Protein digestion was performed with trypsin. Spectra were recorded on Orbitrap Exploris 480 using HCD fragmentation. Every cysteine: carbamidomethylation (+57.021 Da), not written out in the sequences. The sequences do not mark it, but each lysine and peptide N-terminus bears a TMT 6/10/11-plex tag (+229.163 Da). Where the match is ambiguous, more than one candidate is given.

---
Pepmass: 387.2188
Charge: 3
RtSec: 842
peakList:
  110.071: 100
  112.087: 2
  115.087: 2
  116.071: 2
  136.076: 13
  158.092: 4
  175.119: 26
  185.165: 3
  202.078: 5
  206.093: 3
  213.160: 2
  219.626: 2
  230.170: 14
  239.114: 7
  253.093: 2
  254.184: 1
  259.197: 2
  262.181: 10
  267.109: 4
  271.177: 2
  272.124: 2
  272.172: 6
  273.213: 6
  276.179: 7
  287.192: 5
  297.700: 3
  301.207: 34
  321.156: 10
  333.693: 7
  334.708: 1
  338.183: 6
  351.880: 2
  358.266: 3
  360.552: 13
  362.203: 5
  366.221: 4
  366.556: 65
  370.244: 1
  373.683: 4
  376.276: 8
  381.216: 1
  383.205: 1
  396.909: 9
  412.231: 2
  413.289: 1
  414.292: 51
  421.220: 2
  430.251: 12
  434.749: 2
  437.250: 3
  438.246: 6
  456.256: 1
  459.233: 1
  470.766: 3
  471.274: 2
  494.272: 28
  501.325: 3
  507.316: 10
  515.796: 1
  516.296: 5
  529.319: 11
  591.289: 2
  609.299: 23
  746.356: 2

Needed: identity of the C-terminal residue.
Arginine (R).

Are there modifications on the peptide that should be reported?
Yes. Reportable: deamidation on N4.

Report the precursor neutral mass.
The neutral mass is 1158.635 Da, from (m/z − 1.00728) × 3.

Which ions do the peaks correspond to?
y1: 175.119
y2: 338.183
y3: 437.250
y4: 494.272
y5: 609.299
y6: 746.356
y6^2+: 373.683
b1: 301.207
b2: 414.292
b3^2+: 276.179
b4^2+: 333.693
b5^2+: 362.203
y1-NH3: 158.092
y2-NH3: 321.156
a1: 273.213
p-H2O^3+: 381.216
int(HN(+0.98)): 253.093
int(N(+0.98)GV): 272.124
imm H: 110.071
imm R-NH3: 112.087
imm Y: 136.076
whole tag: 230.170

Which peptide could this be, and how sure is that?
  ALHN(+0.98)GVYR	near certain

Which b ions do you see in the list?
b1, b2, b3, b4 and b5.

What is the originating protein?
Cytosol non-specific dipeptidase (EG352_20125, A0AAD1DXF7, Chryseobacterium indologenes), residues 321 to 328; number of other genes with the same peptide: 1.

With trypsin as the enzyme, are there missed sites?
It has none.